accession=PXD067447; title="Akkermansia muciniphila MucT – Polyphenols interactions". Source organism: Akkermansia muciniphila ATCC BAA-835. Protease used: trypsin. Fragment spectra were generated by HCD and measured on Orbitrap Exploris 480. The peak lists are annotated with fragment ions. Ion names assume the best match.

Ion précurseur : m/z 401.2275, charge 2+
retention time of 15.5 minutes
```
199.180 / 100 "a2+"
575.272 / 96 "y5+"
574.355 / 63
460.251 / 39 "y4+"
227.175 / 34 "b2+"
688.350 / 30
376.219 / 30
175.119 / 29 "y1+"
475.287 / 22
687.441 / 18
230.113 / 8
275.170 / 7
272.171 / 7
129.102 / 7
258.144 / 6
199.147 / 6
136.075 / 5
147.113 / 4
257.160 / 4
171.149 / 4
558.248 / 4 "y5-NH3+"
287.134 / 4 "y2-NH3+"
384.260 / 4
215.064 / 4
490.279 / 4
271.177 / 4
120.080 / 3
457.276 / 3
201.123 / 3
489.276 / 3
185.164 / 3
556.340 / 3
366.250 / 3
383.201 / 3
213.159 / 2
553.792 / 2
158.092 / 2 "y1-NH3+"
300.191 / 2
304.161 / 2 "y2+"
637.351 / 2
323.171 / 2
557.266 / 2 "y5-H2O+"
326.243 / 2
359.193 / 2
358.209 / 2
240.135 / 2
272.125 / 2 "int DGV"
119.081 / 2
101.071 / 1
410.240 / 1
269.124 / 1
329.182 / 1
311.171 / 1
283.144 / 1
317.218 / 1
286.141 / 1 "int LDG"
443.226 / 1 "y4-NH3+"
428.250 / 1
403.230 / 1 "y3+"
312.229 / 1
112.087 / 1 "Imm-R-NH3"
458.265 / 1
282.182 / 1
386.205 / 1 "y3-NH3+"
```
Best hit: LLDGVER (99%)
Theoretical neutral mass: 800.4392 Da
Mass error: +1.5 ppm
Matched intensity: 52%
Backbone bonds with an ion: 5 of 6
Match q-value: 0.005
Precursor neutral mass: 800.440 Da
Order not shown by the fragments: none